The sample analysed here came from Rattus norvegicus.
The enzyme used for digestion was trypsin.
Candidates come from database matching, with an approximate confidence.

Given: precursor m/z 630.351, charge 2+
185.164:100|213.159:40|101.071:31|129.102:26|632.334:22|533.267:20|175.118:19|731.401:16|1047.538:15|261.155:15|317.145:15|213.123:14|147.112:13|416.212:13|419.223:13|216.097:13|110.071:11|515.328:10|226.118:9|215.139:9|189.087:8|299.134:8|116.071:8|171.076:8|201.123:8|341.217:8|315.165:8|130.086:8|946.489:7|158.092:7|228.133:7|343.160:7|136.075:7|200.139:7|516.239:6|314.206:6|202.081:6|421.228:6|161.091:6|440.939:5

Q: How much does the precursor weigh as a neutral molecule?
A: Using (m/z − 1.00728) × 2, the mass is 1258.687 Da.

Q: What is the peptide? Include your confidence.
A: VITSQVVNSANK - near certain, 99%

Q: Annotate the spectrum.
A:
| m/z | ion |
|---|---|
| 101.071 | immonium Q |
| 129.102 | y1-H2O |
| 130.086 | y1-NH3 |
| 147.112 | y1 |
| 161.091 | internal-TS-CO |
| 171.076 | internal-TS-H2O |
| 185.164 | a2 |
| 189.087 | internal-TS |
| 200.139 | internal-QV-CO |
| 202.081 | internal-NS |
| 213.159 | b2 |
| 215.139 | internal-IT |
| 216.097 | internal-SQ |
| 228.133 | internal-QV |
| 261.155 | y2 |
| 299.134 | internal-TSQ-H2O |
| 314.206 | b3 |
| 315.165 | y3-NH3 |
| 317.145 | internal-TSQ |
| 416.212 | internal-TSQV |
| 419.223 | y4 |
| 421.228 | y8-H2O(2+) |
| 516.239 | y5-NH3 |
| 533.267 | y5 |
| 632.334 | y6 |
| 731.401 | y7 |
| 946.489 | y9 |
| 1047.538 | y10 |

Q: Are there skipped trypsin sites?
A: Zero.

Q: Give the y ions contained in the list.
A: y1, y2, y4, y5, y6, y7, y9 and y10.

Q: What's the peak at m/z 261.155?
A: It is y2 at m/z 261.155: the last 2 residues (NK), charge 1+.

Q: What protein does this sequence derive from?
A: Inter-alpha-trypsin inhibitor heavy chain H1 (Itih1, B2RYM3), residues 64 to 75 (shared; other genes: 1).